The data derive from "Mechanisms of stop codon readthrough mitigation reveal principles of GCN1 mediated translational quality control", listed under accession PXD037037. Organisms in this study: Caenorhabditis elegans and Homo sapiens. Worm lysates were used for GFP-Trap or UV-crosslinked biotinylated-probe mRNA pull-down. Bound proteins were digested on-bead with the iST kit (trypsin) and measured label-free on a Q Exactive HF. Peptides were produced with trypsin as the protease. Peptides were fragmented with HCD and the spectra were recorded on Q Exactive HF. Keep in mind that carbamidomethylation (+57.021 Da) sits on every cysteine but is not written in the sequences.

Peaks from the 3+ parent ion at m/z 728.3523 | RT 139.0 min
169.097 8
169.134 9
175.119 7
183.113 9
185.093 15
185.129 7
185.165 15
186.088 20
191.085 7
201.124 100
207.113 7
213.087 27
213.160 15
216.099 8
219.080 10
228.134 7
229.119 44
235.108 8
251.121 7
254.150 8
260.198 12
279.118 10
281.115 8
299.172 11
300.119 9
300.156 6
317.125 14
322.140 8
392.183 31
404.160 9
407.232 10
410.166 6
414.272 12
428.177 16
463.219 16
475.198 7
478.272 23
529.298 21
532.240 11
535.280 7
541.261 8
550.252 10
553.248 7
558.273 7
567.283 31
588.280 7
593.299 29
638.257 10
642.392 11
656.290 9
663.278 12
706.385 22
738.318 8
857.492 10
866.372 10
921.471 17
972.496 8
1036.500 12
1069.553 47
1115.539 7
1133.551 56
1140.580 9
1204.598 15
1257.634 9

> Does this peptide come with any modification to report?
Yes - oxidation on M18.

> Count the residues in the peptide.
The peptide has 20 residues.

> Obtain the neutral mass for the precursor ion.
With 1.00728 as the proton mass, (m/z − 1.00728) × 3 = 2182.035 Da.

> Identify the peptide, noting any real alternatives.
DLYASMGQIAPDSQIDAM(ox)IK, probability 0.99

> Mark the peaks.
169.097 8 internal-AP
169.134 9 n/a
175.119 7 n/a
183.113 9 n/a
185.093 15 internal-PD-CO
185.129 7 internal-IA
185.165 15 n/a
186.088 20 internal-GQ
191.085 7 internal-SM-CO
201.124 100 a_2
207.113 7 internal-YA-CO
213.087 27 internal-PD
213.160 15 n/a
216.099 8 internal-SQ
219.080 10 internal-SM
228.134 7 n/a
229.119 44 b_2
235.108 8 internal-YA
251.121 7 n/a
254.150 8 n/a
260.198 12 y_2
279.118 10 n/a
281.115 8 n/a
299.172 11 internal-GQI
300.119 9 internal-PDS
300.156 6 internal-IDA
317.125 14 n/a
322.140 8 internal-YAS
392.183 31 b_3
404.160 9 internal-SMGQ
407.232 10 y_3
410.166 6 n/a
414.272 12 y_4-CH4SO
428.177 16 internal-PDSQ
463.219 16 b_4
475.198 7 n/a
478.272 23 y_4
529.298 21 y_5-CH4SO
532.240 11 b_5-H2O
535.280 7 y_10-CH4SO^2
541.261 8 internal-PDSQI
550.252 10 b_5
553.248 7 n/a
558.273 7 y_10-H2O^2
567.283 31 y_10^2
588.280 7 n/a
593.299 29 y_5
638.257 10 n/a
642.392 11 n/a
656.290 9 internal-PDSQID
663.278 12 b_6-H2O
706.385 22 y_6
738.318 8 b_7
857.492 10 n/a
866.372 10 b_8
921.471 17 y_8
972.496 8 y_9-CH4SO
1036.500 12 y_9
1069.553 47 y_10-CH4SO
1115.539 7 y_10-H2O
1133.551 56 y_10
1140.580 9 n/a
1204.598 15 y_11
1257.634 9 n/a

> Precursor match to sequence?
The theoretical m/z is 728.3501, which gives an error of +3.0 ppm.